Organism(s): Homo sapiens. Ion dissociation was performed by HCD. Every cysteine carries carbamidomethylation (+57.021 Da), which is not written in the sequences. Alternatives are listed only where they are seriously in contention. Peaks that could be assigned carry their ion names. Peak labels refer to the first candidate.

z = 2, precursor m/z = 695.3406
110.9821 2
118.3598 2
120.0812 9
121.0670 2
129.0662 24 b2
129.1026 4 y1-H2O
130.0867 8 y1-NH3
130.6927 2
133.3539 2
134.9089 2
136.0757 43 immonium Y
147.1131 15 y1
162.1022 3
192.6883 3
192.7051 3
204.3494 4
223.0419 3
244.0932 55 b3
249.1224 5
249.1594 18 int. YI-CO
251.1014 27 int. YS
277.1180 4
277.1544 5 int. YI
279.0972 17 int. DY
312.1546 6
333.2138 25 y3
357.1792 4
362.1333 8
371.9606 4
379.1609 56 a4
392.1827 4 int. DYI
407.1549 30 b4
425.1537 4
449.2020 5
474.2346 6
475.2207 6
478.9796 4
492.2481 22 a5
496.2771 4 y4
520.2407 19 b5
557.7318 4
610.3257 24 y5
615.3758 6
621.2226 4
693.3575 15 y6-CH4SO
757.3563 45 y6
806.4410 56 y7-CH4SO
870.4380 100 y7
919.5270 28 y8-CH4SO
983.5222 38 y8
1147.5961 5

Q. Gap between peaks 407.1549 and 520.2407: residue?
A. They sit 113.0858 apart, and that matches leucine or isoleucine (L/I) (residue mass 113.0841).

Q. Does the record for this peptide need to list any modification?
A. Yes. The peptide carries the following: oxidation on M7.

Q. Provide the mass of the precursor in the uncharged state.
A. That works out to 1388.667 Da: (m/z − 1.00728) × 2.

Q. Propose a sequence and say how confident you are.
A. GADYIIM[+15.9949]NYSVK
ID confidence: 0.99

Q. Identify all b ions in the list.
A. b2, b3, b4 and b5.

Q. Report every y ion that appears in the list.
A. y1, y3, y4, y5, y6, y7 and y8.

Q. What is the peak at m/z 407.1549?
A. m/z 407.1549: b4, the first 4 residues (GADY), charge 1+.